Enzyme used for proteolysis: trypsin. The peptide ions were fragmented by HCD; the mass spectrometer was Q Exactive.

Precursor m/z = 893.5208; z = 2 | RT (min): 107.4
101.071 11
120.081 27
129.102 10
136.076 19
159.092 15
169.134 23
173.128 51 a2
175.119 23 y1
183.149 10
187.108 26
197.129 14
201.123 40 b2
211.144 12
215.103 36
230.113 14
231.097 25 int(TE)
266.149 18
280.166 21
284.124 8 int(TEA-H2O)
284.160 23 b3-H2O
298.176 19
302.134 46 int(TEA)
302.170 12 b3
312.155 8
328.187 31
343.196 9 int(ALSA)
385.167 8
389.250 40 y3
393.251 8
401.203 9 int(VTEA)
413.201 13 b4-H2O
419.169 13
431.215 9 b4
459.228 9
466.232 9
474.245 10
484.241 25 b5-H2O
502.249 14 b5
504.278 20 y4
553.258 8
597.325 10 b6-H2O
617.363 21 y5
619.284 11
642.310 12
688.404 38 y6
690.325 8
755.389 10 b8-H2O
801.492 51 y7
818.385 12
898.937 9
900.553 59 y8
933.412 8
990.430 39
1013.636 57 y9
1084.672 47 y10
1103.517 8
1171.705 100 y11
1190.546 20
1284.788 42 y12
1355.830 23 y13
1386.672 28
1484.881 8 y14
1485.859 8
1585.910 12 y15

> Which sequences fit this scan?
- TVTEALSALVIALDTLR: 99%